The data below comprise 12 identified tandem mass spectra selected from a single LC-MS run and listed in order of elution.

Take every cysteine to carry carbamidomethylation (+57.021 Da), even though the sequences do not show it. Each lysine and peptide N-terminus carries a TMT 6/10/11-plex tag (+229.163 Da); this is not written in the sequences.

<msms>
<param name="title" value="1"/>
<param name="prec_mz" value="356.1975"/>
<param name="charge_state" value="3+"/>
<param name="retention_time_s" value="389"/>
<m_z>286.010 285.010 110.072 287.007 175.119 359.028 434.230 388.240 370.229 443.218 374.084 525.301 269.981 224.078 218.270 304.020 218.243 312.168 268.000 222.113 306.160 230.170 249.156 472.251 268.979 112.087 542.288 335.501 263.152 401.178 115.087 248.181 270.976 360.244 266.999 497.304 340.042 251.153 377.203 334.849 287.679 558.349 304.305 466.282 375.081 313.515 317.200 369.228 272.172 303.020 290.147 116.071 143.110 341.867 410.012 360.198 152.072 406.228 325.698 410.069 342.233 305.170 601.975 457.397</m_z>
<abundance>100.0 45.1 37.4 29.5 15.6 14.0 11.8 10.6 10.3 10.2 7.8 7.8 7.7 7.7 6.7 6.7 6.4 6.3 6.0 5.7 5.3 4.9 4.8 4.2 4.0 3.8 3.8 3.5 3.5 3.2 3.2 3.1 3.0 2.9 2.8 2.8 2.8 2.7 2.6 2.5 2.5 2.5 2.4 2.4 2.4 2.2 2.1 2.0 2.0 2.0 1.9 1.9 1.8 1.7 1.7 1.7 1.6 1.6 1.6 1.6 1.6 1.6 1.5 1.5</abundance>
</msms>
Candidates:
1. SAHVHMR 99%
Bond coverage: 6 of 6
Fragment annotation: 175.119 y1 | 306.160 y2 | 443.218 y3 | 222.113 y3++ | 542.288 y4 | 317.200 b1 | 388.240 b2 | 525.301 b3 | 263.152 b3++ | 370.229 b2-H2O | 360.244 a2 | 497.304 a3 | 110.072 imm. H | 112.087 imm. R-NH3 | 230.170 cleaved tag

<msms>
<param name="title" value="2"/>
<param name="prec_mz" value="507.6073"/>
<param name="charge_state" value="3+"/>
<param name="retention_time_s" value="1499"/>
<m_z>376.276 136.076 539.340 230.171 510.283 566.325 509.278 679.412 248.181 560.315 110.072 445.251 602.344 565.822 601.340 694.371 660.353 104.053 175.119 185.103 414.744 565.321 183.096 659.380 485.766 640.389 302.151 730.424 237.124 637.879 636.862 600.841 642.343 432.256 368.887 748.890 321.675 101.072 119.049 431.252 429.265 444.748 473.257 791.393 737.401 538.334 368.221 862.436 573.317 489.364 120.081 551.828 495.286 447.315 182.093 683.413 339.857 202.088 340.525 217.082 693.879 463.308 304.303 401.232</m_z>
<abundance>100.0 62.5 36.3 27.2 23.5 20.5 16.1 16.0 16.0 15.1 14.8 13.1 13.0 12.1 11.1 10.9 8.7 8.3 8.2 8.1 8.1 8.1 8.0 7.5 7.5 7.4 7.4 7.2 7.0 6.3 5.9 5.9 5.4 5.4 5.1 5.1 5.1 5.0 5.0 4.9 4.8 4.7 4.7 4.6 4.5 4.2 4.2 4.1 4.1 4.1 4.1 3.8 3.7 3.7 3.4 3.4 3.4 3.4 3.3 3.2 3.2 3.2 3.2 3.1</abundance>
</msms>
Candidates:
1. SQQSMAVGSLGAR 90%
Bond coverage: 6 of 12
Fragment annotation: 175.119 y1 | 560.315 y6 | 659.380 y7 | 730.424 y8 | 573.317 b3 | 660.353 b4 | 791.393 b5 | 862.436 b6 | 642.343 b4-H2O | 101.072 imm. Q | 104.053 imm. M | 230.171 cleaved tag

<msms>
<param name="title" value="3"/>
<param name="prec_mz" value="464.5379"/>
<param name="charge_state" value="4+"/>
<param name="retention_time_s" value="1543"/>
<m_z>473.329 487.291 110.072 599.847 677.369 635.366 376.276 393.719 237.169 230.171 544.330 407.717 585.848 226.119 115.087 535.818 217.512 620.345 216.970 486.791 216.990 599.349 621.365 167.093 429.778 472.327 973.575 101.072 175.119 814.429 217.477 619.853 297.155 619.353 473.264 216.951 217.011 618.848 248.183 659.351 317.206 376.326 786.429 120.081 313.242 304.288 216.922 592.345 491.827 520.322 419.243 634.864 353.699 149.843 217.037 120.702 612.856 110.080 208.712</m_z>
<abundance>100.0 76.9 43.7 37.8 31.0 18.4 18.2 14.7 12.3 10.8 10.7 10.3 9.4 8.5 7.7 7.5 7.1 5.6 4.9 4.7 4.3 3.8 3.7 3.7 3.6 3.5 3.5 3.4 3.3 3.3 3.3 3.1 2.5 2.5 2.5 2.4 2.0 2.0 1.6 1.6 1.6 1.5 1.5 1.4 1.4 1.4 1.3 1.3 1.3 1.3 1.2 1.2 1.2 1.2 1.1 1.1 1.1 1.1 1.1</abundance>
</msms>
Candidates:
1. KAEADPQAIPK 99%
Bond coverage: 8 of 10
Fragment annotation: 376.276 y1 | 473.329 y2 | 237.169 y2++ | 634.864 y10++ | 429.778 b4++ | 973.575 b5 | 487.291 b5++ | 535.818 b6++ | 599.847 b7++ | 635.366 b8++ | 226.119 PQ internal | 297.155 PQA internal | 101.072 imm. Q | 230.171 cleaved tag

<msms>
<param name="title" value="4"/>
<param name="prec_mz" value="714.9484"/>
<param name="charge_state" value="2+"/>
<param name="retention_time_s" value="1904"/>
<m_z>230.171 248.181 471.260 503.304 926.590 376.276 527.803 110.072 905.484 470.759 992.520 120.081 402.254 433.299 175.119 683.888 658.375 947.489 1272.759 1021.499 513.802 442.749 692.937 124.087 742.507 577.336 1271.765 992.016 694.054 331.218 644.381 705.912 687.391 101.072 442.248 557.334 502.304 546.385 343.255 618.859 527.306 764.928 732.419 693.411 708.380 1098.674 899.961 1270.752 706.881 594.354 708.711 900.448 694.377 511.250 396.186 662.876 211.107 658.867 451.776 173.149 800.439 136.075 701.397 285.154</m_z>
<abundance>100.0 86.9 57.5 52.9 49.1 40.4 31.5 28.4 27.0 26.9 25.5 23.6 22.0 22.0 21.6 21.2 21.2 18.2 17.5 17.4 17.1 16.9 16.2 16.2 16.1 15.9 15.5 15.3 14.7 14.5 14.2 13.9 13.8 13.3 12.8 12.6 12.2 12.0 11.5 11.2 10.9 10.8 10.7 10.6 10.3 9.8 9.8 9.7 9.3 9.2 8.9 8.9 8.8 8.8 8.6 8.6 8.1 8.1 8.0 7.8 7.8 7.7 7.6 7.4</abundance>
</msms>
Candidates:
1. TATPSPVLGK 99%
Bond coverage: 7 of 9
Fragment annotation: 376.276 y1 | 433.299 y2 | 546.385 y3 | 742.507 y5 | 926.590 y7 | 1098.674 y9 | 331.218 b1 | 402.254 b2 | 503.304 b3 | 687.391 b5 | 230.171 cleaved tag

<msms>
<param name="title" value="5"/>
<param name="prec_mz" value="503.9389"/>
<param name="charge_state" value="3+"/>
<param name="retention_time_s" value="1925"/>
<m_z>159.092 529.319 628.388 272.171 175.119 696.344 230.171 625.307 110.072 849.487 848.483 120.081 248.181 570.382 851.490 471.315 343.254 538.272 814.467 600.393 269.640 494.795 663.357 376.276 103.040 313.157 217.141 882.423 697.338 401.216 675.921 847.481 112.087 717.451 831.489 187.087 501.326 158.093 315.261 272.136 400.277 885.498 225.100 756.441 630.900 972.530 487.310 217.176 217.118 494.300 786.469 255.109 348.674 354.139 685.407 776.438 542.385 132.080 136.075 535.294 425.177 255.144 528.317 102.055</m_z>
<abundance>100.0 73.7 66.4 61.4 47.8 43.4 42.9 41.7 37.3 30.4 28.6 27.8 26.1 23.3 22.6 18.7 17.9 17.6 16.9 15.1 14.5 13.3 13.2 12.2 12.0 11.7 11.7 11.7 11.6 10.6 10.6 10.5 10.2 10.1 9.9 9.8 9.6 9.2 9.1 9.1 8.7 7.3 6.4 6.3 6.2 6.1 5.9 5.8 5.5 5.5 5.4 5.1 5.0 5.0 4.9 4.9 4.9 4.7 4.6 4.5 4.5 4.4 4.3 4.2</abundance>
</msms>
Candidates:
1. IGEVWASHEPR 99%
Bond coverage: 10 of 10
Fragment annotation: 175.119 y1 | 272.171 y2 | 401.216 y3 | 538.272 y4 | 269.640 y4++ | 625.307 y5 | 313.157 y5++ | 696.344 y6 | 348.674 y6++ | 882.423 y7 | 343.254 b1 | 400.277 b2 | 529.319 b3 | 628.388 b4 | 814.467 b5 | 885.498 b6 | 972.530 b7 | 158.093 y1-NH3 | 255.144 y2-NH3 | 315.261 a1 | 501.326 a3 | 600.393 a4 | 786.469 a5 | 225.100 SH internal | 354.139 SHE internal | 425.177 ASHE internal | 102.055 imm. E | 110.072 imm. H | 112.087 imm. R-NH3 | 159.092 imm. W | 230.171 cleaved tag

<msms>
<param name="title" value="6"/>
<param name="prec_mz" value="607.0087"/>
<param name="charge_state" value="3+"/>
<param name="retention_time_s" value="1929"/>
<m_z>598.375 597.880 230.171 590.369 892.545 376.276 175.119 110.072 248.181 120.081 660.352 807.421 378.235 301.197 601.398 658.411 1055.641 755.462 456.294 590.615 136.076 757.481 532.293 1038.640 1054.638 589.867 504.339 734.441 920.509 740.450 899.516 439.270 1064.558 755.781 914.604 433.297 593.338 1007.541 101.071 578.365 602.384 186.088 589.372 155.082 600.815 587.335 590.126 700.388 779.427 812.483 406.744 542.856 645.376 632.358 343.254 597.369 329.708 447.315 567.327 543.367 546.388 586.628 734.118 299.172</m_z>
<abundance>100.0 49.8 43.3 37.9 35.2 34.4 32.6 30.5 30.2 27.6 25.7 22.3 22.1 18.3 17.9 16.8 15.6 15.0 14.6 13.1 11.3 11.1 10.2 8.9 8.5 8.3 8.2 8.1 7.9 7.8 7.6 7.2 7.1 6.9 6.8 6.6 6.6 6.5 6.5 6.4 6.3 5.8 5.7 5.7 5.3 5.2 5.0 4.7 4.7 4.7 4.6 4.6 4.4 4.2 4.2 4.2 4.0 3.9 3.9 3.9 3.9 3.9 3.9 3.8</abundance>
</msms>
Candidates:
1. TNSQFLSGPGPQK 99%
Bond coverage: 10 of 12
Fragment annotation: 376.276 y1 | 504.339 y2 | 301.197 y3++ | 658.411 y4 | 329.708 y4++ | 755.462 y5 | 378.235 y5++ | 812.483 y6 | 406.744 y6++ | 899.516 y7 | 532.293 b3 | 660.352 b4 | 807.421 b5 | 920.509 b6 | 1007.541 b7 | 1064.558 b8 | 632.358 a4 | 779.427 a5 | 101.071 imm. Q | 120.081 imm. F | 230.171 cleaved tag

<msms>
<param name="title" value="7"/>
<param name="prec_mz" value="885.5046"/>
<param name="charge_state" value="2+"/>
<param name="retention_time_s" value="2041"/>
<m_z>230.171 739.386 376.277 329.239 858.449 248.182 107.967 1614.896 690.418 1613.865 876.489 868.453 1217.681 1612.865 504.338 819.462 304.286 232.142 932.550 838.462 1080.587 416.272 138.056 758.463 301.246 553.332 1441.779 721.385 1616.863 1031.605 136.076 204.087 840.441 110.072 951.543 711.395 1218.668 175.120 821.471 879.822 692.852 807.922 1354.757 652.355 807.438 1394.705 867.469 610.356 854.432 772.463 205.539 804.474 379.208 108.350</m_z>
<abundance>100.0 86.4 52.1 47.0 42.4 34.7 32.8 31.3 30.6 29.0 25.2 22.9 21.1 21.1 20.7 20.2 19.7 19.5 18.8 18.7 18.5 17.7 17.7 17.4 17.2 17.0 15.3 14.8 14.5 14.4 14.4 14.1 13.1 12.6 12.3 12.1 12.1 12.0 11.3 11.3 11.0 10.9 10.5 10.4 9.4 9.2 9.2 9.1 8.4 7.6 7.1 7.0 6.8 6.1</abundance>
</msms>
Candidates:
1. VSHGEVLEWQK 99%
Bond coverage: 10 of 10
Fragment annotation: 376.277 y1 | 504.338 y2 | 690.418 y3 | 819.462 y4 | 932.550 y5 | 1031.605 y6 | 1217.681 y8 | 1354.757 y9 | 1441.779 y10 | 721.385 y10++ | 329.239 b1 | 416.272 b2 | 553.332 b3 | 610.356 b4 | 739.386 b5 | 838.462 b6 | 951.543 b7 | 1080.587 b8 | 1394.705 b10 | 301.246 a1 | 876.489 precursor-H2O++ | 110.072 imm. H | 230.171 cleaved tag

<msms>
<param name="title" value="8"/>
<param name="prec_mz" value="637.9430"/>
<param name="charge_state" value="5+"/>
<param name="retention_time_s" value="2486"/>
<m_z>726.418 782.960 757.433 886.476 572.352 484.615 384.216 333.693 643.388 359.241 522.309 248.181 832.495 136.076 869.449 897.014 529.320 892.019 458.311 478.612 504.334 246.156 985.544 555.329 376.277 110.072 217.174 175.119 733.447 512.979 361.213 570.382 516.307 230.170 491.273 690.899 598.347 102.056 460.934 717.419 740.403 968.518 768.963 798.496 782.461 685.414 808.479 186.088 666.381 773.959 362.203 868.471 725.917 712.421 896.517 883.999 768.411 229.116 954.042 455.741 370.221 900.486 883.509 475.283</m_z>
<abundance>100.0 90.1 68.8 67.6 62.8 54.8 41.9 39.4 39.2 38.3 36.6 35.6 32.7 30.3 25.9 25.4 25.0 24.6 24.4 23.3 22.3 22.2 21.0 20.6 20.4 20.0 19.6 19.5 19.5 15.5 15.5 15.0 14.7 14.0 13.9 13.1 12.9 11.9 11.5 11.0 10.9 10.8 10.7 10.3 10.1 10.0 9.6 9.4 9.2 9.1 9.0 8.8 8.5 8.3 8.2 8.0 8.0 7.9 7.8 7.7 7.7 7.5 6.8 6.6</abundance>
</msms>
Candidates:
1. VLQYYQECEKPEDLGSANVQK 90%
Bond coverage: 6 of 20
Fragment annotation: 376.277 y1 | 504.334 y2 | 570.382 b3 | 733.447 b4 | 896.517 b5 | 900.486 b10++ | 102.056 imm. E | 136.076 imm. Y | 230.170 cleaved tag

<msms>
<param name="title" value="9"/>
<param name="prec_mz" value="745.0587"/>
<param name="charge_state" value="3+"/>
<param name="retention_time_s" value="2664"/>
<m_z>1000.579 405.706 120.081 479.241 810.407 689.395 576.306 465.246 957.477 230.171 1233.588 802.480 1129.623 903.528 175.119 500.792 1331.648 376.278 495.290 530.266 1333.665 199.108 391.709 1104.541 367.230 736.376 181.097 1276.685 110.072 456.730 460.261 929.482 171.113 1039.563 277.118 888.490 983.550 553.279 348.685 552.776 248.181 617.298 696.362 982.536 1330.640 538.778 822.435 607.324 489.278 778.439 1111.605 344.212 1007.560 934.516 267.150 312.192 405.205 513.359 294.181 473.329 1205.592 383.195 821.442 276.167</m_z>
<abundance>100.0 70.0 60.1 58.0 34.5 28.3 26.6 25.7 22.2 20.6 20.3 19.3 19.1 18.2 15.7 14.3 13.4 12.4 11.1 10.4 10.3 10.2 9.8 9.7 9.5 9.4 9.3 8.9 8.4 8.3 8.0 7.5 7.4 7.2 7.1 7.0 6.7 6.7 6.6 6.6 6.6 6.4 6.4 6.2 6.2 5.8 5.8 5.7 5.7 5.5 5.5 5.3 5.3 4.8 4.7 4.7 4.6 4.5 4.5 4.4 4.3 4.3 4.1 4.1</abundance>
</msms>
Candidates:
1. HQSGGNFFEPTLLSNVTR 99%
Bond coverage: 14 of 17
Fragment annotation: 175.119 y1 | 276.167 y2 | 489.278 y4 | 576.306 y5 | 689.395 y6 | 802.480 y7 | 903.528 y8 | 1000.579 y9 | 500.792 y9++ | 1129.623 y10 | 1276.685 y11 | 367.230 b1 | 495.290 b2 | 696.362 b5 | 348.685 b5++ | 810.407 b6 | 405.706 b6++ | 957.477 b7 | 479.241 b7++ | 1104.541 b8 | 552.776 b8++ | 1233.588 b9 | 617.298 b9++ | 1330.640 b10 | 983.550 y9-NH3 | 1111.605 y10-H2O | 929.482 a7 | 1205.592 a9 | 171.113 PT-CO internal | 181.097 PT-H2O internal | 199.108 PT internal | 277.118 FE internal | 294.181 PTL-H2O internal | 312.192 PTL internal | 110.072 imm. H | 120.081 imm. F | 230.171 cleaved tag | 553.279 b8++ isotope

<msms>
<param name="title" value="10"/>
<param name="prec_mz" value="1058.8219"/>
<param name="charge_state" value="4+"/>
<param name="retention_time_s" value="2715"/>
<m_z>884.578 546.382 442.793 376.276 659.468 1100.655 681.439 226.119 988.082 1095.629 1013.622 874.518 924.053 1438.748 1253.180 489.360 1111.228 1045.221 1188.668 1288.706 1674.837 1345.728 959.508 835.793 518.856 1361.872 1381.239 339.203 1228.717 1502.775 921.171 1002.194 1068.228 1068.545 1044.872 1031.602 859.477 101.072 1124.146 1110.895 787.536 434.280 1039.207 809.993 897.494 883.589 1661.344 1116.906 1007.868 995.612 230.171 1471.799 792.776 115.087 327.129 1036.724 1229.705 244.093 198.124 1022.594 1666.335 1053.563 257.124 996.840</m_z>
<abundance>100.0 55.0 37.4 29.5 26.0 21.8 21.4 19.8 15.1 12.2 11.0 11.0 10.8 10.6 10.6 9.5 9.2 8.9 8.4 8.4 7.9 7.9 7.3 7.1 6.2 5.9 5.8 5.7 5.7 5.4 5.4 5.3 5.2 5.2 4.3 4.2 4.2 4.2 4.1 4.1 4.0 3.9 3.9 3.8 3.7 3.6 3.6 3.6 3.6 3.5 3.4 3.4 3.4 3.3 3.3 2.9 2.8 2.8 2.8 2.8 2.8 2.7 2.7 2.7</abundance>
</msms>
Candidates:
1. RKPPVPLDWAEVQSQGEEANADQQSEPQLGLK 99%
Bond coverage: 24 of 31
Fragment annotation: 376.276 y1 | 489.360 y2 | 546.382 y3 | 659.468 y4 | 787.536 y5 | 884.578 y6 | 442.793 y6++ | 1013.622 y7 | 1100.655 y8 | 1228.717 y9 | 1471.799 y11 | 518.856 b5++ | 1361.872 b8 | 681.439 b8++ | 809.993 b10++ | 874.518 b11++ | 924.053 b12++ | 988.082 b13++ | 1031.602 b14++ | 1095.629 b15++ | 1124.146 b16++ | 1188.668 b17++ | 792.776 b17+++ | 1253.180 b18++ | 835.793 b18+++ | 1288.706 b19++ | 859.477 b19+++ | 1345.728 b20++ | 897.494 b20+++ | 1381.239 b21++ | 921.171 b21+++ | 1438.748 b22++ | 959.508 b22+++ | 1502.775 b23++ | 1002.194 b23+++ | 1044.872 b24+++ | 1674.837 b26++ | 1116.906 b26+++ | 434.280 y6-NH3++ | 995.612 y7-H2O | 1022.594 b14-H2O++ | 1666.335 b26-NH3++ | 198.124 PQ-CO internal | 226.119 PQ internal | 244.093 DQ internal | 257.124 QQ internal | 339.203 PQL internal | 101.072 imm. Q | 230.171 cleaved tag

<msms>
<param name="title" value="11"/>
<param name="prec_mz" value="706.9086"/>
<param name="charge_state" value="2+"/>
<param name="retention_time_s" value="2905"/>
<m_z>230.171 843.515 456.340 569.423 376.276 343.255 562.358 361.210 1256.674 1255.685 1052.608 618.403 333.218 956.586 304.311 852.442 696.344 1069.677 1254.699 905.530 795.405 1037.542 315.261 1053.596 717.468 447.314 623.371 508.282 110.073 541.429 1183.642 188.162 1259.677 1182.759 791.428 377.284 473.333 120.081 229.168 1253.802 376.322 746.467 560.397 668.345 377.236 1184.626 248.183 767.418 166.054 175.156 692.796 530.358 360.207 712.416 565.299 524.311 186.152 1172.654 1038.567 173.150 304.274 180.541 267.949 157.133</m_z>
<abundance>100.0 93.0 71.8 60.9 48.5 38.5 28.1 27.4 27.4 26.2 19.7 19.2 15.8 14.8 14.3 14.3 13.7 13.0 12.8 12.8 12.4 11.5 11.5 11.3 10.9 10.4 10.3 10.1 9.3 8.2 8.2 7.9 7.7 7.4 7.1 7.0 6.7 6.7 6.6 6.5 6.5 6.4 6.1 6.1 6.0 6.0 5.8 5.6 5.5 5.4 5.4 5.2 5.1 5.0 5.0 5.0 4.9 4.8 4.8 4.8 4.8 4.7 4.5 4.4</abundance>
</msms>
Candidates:
1. MFGMVLEK 99%
Bond coverage: 6 of 7
Fragment annotation: 376.276 y1 | 618.403 y3 | 717.468 y4 | 905.530 y6 | 1052.608 y7 | 361.210 b1 | 508.282 b2 | 565.299 b3 | 696.344 b4 | 795.405 b5 | 1037.542 b7 | 333.218 a1 | 668.345 a4 | 767.418 a5 | 120.081 imm. F | 230.171 cleaved tag

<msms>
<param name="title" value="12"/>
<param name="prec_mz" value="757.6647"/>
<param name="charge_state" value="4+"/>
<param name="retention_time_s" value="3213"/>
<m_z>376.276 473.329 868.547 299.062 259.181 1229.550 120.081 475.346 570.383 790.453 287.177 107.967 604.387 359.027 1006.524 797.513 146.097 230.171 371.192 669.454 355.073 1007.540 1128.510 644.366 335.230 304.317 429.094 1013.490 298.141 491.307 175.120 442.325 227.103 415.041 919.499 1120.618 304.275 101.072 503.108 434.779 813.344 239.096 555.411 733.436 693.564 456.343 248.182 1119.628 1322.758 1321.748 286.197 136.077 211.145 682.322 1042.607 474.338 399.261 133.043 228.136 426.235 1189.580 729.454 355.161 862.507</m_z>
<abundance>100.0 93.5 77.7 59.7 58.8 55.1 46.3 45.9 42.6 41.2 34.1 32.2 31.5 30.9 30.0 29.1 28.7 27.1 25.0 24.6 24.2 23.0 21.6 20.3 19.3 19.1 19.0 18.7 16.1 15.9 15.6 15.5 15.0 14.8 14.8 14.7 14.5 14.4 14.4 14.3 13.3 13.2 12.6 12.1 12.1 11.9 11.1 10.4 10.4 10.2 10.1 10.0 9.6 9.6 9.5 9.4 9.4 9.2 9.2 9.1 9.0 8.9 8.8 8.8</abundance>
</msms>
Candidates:
1. VIQVQAPEAGVWQCLLSEGEEVK 99%
Bond coverage: 14 of 22
Fragment annotation: 376.276 y1 | 475.346 y2 | 604.387 y3 | 733.436 y4 | 790.453 y5 | 919.499 y6 | 1006.524 y7 | 1119.628 y8 | 442.325 b2 | 570.383 b3 | 669.454 b4 | 797.513 b5 | 868.547 b6 | 1321.748 b11 | 228.136 AGV internal | 298.141 APE internal | 355.161 PEAG internal | 101.072 imm. Q | 133.043 imm. C(cam) | 230.171 cleaved tag | 1322.758 b11 isotope

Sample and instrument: Sample organism: Rattus norvegicus. Conditions of this sample: material: adenohypophysis; multiplexed conditions: negative control and GnRH (gonadorelin) treated. The peptides result from digestion with trypsin. Fragment spectra were generated by HCD and measured on Q Exactive HF.